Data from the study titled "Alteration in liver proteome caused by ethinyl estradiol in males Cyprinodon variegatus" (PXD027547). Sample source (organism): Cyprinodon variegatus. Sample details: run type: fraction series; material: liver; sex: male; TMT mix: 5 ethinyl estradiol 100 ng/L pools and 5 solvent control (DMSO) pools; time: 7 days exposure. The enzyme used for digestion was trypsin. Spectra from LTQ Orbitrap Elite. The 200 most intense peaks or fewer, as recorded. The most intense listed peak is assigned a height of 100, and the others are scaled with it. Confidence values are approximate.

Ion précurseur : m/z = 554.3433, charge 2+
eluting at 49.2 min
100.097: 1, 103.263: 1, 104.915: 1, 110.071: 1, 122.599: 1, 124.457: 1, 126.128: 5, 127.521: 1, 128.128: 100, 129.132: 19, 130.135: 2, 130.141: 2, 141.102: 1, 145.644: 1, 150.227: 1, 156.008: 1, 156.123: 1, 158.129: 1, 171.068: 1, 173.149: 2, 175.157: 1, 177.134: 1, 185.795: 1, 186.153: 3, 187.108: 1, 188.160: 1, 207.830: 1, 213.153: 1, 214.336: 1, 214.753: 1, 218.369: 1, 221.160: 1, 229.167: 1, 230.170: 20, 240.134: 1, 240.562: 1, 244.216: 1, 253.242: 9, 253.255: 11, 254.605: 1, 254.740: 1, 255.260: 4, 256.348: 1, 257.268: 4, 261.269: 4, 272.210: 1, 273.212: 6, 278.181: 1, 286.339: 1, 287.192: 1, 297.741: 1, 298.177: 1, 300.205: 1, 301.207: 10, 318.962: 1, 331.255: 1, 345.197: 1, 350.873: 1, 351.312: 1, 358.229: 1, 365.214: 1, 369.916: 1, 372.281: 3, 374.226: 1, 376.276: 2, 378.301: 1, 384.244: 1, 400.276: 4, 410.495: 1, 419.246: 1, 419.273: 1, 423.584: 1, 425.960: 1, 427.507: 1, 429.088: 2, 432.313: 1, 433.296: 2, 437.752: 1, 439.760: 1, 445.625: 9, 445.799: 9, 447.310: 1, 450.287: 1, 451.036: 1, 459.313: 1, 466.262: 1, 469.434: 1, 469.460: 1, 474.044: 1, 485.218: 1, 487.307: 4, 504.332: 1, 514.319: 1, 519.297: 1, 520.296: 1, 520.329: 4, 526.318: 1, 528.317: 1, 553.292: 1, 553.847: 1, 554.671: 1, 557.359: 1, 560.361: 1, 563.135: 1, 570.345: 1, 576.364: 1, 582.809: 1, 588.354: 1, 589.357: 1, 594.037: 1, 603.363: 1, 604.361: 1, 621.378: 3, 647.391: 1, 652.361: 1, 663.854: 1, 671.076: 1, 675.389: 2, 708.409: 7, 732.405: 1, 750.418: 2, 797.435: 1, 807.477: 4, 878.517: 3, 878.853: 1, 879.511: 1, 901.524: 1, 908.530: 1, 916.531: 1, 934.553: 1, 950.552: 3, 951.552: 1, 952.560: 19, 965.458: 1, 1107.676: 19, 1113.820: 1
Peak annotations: y1 376.276, y2 433.296, y3 520.329, y4 621.378, y5 708.409, b1 287.192, b2 400.276, b3 487.307, b4 588.354, b5 675.389, b6 732.405, y4-H2O 603.363, b4-H2O 570.345, a2 372.281, a3 459.313, a4 560.361, a5 647.391, prec 1107.676, tag ion 230.170, tag reporter 126.128, tag reporter 128.128, tag reporter 129.132, tag reporter 130.135, tag reporter 130.141, b4 isotope 589.357, y4-H2O isotope 604.361
Leading candidate: (tmt)-GISTSGK(tmt)
Est. probability: 0.99
Calculated monoisotopic mass: 1106.6701 Da; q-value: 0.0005; Protein: Transporter (A0A3Q2D3E6); Position in protein: 214-220; Neutral mass: 1106.672 Da